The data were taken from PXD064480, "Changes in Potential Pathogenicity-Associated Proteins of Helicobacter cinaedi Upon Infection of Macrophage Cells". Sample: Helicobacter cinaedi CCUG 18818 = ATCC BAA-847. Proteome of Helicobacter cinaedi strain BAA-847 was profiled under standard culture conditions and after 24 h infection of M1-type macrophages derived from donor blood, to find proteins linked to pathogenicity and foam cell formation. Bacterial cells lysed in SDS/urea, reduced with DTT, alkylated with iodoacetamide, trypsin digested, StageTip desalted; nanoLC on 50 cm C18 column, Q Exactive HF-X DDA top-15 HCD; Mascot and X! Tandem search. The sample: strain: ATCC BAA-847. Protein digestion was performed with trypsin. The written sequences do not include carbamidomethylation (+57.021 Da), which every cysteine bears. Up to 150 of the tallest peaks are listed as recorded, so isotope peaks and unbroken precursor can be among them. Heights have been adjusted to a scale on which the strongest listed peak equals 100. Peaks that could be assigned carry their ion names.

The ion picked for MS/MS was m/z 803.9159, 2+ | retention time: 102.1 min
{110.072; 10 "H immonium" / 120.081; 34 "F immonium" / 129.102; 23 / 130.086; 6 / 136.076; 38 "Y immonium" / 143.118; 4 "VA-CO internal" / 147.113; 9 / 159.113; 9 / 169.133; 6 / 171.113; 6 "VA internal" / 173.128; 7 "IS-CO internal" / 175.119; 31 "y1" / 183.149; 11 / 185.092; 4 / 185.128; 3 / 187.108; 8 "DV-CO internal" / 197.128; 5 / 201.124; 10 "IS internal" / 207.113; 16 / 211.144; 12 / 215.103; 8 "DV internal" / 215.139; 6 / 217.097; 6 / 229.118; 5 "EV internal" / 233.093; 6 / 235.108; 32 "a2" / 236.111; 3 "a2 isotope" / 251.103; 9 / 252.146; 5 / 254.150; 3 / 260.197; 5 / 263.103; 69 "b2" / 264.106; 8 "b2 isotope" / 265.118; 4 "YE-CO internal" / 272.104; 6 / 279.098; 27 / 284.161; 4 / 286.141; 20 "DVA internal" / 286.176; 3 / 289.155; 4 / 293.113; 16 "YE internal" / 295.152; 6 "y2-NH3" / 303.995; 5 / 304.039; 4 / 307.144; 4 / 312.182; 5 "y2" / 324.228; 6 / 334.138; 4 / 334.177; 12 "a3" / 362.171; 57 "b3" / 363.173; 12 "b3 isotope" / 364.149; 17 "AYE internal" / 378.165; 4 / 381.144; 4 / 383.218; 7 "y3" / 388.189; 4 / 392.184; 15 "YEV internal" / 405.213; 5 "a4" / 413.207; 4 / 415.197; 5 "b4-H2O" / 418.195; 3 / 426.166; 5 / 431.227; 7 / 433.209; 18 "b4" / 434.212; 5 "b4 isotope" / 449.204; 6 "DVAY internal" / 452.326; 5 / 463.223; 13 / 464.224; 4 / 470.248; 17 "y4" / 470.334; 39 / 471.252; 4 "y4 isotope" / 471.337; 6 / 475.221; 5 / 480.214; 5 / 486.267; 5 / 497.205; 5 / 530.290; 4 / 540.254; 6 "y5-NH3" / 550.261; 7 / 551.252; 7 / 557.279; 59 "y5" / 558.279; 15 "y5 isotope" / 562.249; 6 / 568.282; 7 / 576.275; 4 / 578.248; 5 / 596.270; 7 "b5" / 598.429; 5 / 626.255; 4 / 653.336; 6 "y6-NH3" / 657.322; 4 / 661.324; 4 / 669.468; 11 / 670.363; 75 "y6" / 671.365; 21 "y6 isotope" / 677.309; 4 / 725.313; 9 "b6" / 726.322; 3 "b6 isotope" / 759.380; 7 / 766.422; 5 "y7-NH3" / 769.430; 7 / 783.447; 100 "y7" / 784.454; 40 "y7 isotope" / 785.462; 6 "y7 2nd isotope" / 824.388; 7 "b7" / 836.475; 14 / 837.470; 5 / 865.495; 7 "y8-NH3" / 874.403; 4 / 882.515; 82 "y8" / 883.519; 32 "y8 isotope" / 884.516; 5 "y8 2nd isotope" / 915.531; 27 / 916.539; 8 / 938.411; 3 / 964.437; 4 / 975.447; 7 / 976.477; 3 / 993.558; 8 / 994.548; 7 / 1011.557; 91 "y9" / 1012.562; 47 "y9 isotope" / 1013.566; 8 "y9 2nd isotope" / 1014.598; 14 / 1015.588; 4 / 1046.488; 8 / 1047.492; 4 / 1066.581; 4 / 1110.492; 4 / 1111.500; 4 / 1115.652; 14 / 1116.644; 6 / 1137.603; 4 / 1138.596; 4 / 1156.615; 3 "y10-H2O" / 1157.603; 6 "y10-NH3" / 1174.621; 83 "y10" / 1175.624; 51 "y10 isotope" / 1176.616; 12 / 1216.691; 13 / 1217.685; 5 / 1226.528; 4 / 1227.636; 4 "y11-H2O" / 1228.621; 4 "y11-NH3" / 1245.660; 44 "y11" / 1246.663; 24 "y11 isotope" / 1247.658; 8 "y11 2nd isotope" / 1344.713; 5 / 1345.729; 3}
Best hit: FDVAYEVIISSAHR
Assignment confidence: almost certain
Also possible: -
Modified residues: none
Theoretical neutral mass: 1605.8151 Da
Precursor error: +1.3 ppm
Explained intensity: 69%
Species: Helicobacter cinaedi
Precursor neutral mass: 1605.817 Da
Order taken from the database: F1-D2